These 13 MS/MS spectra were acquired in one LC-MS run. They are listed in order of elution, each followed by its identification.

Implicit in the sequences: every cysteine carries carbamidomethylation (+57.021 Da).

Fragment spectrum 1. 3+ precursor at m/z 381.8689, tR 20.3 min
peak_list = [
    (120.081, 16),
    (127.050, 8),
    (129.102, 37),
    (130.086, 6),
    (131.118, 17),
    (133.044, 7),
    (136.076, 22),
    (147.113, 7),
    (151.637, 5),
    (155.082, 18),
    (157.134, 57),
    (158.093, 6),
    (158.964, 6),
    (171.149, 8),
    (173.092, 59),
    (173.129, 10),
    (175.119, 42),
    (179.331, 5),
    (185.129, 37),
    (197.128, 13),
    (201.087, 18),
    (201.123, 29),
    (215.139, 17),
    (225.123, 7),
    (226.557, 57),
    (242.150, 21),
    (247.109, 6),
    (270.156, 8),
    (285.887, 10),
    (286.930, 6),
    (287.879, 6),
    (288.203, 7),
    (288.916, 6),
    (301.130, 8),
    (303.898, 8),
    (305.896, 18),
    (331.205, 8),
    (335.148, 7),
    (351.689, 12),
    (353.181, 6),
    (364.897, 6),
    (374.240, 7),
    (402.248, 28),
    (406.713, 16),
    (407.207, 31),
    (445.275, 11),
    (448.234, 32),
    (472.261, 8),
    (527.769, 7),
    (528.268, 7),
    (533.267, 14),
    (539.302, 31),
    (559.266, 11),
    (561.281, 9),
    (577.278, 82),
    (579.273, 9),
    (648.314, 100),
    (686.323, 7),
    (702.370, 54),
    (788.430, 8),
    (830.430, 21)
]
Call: AELQYHNIR
Confidence: high
Modified residues: none
Formula: C50H78N16O15
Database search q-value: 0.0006
Observed mass: 1142.585 Da
Residues whose order the peaks leave open: A1-E2
Ions assigned: y(1) (175.119), y(2) (288.203), y(3) (402.248), y(4) (539.302), y(4)²⁺ (270.156), y(5) (702.370), y(5)²⁺ (351.689), y(6) (830.430), y(7)²⁺ (472.261), b(2) (201.087), y(1)-NH3 (158.093), y(6)-NH3²⁺ (407.207), y(8)-NH3²⁺ (528.268), a(2) (173.092), immonium Y (136.076)

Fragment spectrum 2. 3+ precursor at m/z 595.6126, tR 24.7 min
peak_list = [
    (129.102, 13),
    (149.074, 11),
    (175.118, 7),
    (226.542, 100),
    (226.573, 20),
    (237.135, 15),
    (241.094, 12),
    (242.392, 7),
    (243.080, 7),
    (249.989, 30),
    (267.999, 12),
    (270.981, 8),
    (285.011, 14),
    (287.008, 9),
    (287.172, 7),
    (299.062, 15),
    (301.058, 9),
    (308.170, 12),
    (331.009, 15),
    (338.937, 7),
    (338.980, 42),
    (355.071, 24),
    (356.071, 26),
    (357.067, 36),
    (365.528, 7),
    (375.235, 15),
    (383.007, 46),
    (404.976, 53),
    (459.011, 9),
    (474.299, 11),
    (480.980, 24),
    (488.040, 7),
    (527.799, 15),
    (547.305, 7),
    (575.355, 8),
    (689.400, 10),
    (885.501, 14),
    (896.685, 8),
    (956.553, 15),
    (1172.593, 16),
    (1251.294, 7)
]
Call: MQSEHPADEANTVISR
Confidence: fairly high
Modified residues: none
Formula: C72H117N23O28S
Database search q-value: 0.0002
Observed mass: 1783.816 Da
Residues whose order the peaks leave open: M1-H5, P6-A10, I14-S15
Ions assigned: y(1) (175.118), y(3) (375.235), y(4) (474.299), y(5) (575.355), y(6) (689.400), y(11) (1172.593), b(2)-NH3 (243.080)

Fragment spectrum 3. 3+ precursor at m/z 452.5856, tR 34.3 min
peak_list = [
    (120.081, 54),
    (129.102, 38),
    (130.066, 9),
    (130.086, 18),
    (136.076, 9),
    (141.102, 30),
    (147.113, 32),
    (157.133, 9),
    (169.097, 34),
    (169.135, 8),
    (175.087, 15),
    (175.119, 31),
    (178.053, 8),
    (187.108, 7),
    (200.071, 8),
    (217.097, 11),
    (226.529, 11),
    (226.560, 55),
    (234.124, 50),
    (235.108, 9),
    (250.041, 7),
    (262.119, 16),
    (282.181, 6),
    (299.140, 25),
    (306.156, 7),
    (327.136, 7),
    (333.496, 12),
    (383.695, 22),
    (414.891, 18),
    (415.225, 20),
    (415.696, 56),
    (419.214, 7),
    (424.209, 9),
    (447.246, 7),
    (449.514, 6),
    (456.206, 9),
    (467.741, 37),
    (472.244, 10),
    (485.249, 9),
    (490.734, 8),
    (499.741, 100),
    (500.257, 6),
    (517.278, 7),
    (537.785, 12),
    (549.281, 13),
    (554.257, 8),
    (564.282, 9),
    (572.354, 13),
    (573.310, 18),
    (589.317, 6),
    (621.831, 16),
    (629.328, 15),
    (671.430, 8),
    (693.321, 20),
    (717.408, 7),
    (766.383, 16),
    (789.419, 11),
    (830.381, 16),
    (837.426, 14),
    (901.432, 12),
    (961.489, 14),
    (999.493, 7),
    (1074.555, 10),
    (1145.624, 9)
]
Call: LPALEDKDEVVK
Confidence: fairly high
Modified residues: none
Formula: C60H102N14O21
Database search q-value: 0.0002
Observed mass: 1354.735 Da
Residues whose order the peaks leave open: E5-D6, D8-V11
Ions assigned: y(1) (147.113), y(5) (589.317), y(6) (717.408), y(8) (961.489), y(9) (1074.555), y(9)²⁺ (537.785), y(10) (1145.624), y(10)²⁺ (573.310), y(11)²⁺ (621.831), y(11)³⁺ (414.891), b(3) (282.181), y(1)-H2O (129.102), y(1)-NH3 (130.086), y(8)-H2O²⁺ (472.244), y(11)³⁺ isotope (415.225)

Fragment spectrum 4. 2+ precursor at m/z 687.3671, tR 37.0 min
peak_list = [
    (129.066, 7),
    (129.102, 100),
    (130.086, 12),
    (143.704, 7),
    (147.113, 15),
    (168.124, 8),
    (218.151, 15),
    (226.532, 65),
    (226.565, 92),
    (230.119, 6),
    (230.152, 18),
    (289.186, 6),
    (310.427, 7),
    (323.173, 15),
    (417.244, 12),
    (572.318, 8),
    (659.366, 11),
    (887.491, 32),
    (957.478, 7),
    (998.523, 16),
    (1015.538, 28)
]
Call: (ac)-STKQDLLEQAAK
Confidence: high
Modified residues: acetylation on the N-terminus
Formula: C58H100N16O22
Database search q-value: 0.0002
Observed mass: 1372.720 Da
Residues whose order the peaks leave open: S1-T2, D5-L6, L7-E8
Ions assigned: y(1) (147.113), y(2) (218.151), y(3) (289.186), y(4) (417.244), y(6) (659.366), y(8) (887.491), y(9) (1015.538), y(10)²⁺ (572.318), b(8) (957.478), y(1)-H2O (129.102), y(1)-NH3 (130.086), y(9)-NH3 (998.523)

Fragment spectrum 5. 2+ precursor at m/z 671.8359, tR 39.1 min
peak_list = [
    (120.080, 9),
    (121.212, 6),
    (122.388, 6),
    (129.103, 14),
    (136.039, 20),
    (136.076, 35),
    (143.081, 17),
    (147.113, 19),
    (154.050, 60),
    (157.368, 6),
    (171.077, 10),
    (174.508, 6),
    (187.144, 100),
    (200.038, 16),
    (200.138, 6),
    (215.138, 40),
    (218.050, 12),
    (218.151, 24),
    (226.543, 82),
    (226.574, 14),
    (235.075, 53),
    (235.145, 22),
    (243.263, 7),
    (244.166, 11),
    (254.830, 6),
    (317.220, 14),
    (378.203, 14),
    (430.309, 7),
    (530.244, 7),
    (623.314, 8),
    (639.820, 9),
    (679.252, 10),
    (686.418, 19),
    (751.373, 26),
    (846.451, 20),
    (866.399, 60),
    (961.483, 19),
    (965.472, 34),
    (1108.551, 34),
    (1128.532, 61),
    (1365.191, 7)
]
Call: TIYVDQTSPYR
Confidence: high
Modified residues: none
Formula: C60H91N15O20
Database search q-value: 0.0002
Observed mass: 1341.657 Da
Residues whose order the peaks leave open: T1-I2, T7-R11
Ions assigned: y(5) (623.314), y(6) (751.373), y(7) (866.399), y(8) (965.472), y(9) (1128.532), b(2) (215.138), b(3) (378.203), a(2) (187.144), immonium Y (136.076)
Another precursor seems to contribute: SM(ox)FDCGAQIVAK [z=2] - y(1) (147.113), y(2) (218.151), b(2) (235.075), y(3) (317.220), y(7) (686.418), y(8) (846.451), y(9) (961.483), y(10) (1108.551)

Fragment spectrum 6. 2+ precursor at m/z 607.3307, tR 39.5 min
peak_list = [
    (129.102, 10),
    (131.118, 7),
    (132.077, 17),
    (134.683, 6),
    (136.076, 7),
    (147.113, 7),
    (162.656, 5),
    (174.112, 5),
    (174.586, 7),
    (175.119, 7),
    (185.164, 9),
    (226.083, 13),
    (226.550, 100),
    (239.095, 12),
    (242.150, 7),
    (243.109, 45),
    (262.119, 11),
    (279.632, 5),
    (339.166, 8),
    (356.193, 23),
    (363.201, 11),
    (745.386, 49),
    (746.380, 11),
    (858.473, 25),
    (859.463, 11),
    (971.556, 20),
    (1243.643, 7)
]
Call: NQILPVADSTR
Confidence: high
Modified residues: none
Formula: C51H88N16O18
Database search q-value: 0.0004
Observed mass: 1212.647 Da
Residues whose order the peaks leave open: N1-Q2, P5-D8, S9-T10
Ions assigned: y(1) (175.119), y(3) (363.201), y(7) (745.386), y(8) (858.473), y(9) (971.556), b(2) (243.109), b(3) (356.193), b(2)-NH3 (226.083), b(3)-NH3 (339.166), int QI (242.150)

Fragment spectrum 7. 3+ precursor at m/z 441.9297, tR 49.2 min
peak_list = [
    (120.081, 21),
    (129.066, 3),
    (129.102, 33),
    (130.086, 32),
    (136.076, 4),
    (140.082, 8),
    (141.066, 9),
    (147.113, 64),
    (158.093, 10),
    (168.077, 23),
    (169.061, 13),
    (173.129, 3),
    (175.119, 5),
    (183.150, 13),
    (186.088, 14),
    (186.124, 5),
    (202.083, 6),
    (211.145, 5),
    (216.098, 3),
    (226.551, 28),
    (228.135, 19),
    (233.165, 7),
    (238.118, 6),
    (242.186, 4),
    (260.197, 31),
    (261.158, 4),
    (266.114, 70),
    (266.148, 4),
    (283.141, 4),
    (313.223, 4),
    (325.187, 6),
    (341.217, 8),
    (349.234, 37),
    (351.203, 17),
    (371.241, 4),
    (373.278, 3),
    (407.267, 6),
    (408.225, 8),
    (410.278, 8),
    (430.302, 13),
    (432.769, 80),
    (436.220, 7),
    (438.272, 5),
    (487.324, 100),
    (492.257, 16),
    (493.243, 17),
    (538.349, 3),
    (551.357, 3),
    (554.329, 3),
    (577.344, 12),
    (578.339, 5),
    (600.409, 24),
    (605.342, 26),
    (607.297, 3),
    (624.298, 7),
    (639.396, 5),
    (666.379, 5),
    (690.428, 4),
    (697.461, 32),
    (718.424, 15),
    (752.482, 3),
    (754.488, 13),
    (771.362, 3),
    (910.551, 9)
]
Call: LSNVSAITHIIR
Confidence: fairly high
Modified residues: none
Formula: C58H102N18O17
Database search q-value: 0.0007
Observed mass: 1322.767 Da
Residues whose order the peaks leave open: L1-V4, S5-A6, H9-I11
Ions assigned: y(1) (175.119), y(4) (538.349), y(5) (639.396), y(6) (752.482), y(8) (910.551), y(1)-NH3 (158.093), a(2) (173.129)

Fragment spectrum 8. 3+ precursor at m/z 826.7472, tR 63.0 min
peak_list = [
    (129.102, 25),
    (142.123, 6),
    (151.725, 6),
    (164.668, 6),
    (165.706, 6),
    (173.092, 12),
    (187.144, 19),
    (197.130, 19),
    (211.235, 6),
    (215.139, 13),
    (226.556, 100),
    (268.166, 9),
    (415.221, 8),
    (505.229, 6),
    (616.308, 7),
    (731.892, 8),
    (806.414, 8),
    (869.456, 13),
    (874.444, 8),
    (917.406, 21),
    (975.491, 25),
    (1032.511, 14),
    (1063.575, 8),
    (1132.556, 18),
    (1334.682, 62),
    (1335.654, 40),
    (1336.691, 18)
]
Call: ITAENPDAGFKPSSGSLQELNFR
Confidence: fairly high
Modified residues: none
Formula: C108H168N30O37
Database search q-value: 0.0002
Observed mass: 2477.220 Da
Residues whose order the peaks leave open: I1-T2, A3-E4, P6-D7, A8-F10, P12-L17, Q18-R23
Ions assigned: y(6) (806.414), y(12) (1334.682), y(13)²⁺ (731.892), y(16)²⁺ (869.456), y(18)²⁺ (975.491), y(19)²⁺ (1032.511), y(21)²⁺ (1132.556), b(2) (215.139), b(4) (415.221), b(2)-H2O (197.130), b(3)-H2O (268.166), a(2) (187.144), int TA (173.092), int PDAGFK (616.308)

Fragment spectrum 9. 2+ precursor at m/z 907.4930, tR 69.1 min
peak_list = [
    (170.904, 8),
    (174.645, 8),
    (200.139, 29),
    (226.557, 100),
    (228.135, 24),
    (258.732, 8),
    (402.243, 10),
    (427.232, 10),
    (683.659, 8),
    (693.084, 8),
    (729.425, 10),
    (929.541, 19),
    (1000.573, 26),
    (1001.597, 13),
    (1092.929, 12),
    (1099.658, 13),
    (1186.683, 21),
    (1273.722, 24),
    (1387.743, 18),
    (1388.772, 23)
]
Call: NIAQNSSVASIEVVINR
Confidence: high
Modified residues: none
Formula: C76H132N24O27
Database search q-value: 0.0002
Observed mass: 1812.971 Da
Residues whose order the peaks leave open: N1-I2, A3-Q4, S10-I11, E12-V14, I15-R17
Ions assigned: y(3) (402.243), y(6) (729.425), y(8) (929.541), y(9) (1000.573), y(10) (1099.658), y(11) (1186.683), y(12) (1273.722), y(13) (1387.743), b(2) (228.135), b(4) (427.232), a(2) (200.139)

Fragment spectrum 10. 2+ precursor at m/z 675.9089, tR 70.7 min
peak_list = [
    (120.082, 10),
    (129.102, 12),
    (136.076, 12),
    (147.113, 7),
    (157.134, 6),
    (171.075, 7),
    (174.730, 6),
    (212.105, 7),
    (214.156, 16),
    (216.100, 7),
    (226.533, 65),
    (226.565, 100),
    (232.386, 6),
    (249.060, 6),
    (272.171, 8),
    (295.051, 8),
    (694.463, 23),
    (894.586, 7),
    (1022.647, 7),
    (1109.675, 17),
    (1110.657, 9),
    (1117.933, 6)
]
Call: QLSQSLPIVIPR
Confidence: fairly high
Modified residues: none
Formula: C61H107N17O17
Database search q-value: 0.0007
Observed mass: 1349.803 Da
Residues whose order the peaks leave open: Q1-L2, S5-L6, P7-I10, P11-R12
Ions assigned: y(2) (272.171), y(6) (694.463), y(8) (894.586), y(9) (1022.647), y(10) (1109.675), a(2) (214.156)

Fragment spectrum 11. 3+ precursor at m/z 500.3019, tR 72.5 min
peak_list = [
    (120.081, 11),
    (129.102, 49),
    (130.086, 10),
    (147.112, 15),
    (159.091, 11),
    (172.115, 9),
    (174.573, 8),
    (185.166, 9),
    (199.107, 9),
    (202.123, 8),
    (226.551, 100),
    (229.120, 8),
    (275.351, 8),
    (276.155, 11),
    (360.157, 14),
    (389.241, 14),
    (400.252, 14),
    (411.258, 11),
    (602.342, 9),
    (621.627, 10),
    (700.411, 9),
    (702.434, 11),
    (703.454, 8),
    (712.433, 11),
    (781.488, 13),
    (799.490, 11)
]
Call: LKMLDVPTLVIEK
Confidence: fairly high
Modified residues: none
Formula: C69H123N15O19S
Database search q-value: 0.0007
Observed mass: 1497.884 Da
Residues whose order the peaks leave open: L1-V6, T8-V10
Ions assigned: y(1) (147.112), y(2) (276.155), y(3) (389.241), y(6) (702.434), y(7) (799.490), y(7)²⁺ (400.252), b(6) (700.411), y(1)-H2O (129.102), y(1)-NH3 (130.086), y(7)-H2O (781.488), int MLD (360.157), int VPTL (411.258)

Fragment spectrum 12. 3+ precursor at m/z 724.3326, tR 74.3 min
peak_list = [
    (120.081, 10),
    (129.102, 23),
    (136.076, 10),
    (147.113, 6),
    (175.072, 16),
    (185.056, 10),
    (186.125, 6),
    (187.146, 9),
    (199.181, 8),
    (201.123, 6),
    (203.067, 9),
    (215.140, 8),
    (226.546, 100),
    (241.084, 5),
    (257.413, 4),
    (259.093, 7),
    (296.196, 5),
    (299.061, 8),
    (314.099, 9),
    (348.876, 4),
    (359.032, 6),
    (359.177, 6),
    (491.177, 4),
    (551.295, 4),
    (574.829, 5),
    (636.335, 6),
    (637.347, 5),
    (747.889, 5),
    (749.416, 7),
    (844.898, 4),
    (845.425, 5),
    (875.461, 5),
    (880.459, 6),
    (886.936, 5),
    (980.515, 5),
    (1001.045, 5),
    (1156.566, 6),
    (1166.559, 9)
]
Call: DSEEESTKVNGDMLDNFLK
Confidence: fairly high
Modified residues: none
Formula: C90H143N23O37S
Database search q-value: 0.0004
Observed mass: 2169.976 Da
Residues whose order the peaks leave open: D1-S2, E3-S6, T7-V9, N10-D12, D15-L18
Ions assigned: y(1) (147.113), y(5) (636.335), y(6) (749.416), y(7) (880.459), y(10) (1166.559), y(13)²⁺ (747.889), b(2) (203.067), y(1)-H2O (129.102), b(2)-H2O (185.056), b(3)-H2O (314.099), a(2) (175.072), immonium F (120.081)

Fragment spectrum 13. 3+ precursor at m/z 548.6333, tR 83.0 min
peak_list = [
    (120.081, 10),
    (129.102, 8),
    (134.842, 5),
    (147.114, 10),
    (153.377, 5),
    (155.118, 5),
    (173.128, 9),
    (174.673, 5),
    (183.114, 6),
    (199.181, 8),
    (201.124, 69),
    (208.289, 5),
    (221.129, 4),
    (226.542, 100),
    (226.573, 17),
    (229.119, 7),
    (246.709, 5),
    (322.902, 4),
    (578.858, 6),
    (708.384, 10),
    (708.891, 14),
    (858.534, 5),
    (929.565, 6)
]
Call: DLGSDGGLAKVEELLK
Confidence: fairly high
Modified residues: none
Formula: C71H122N18O26
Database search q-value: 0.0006
Observed mass: 1642.878 Da
Residues whose order the peaks leave open: D1-L2, G3-D5, G6-L8, K10-L15
Ions assigned: y(1) (147.114), y(7) (858.534), y(8) (929.565), y(11)²⁺ (578.858), y(14)²⁺ (708.384), b(2) (229.119), y(1)-H2O (129.102), a(2) (201.124), y(14)²⁺ isotope (708.891)

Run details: Organism(s): Fomitopsis pinicola. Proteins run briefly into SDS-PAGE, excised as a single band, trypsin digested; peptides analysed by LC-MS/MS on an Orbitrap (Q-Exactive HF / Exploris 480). Protein cleavage by trypsin. Instrument: Orbitrap Exploris 480.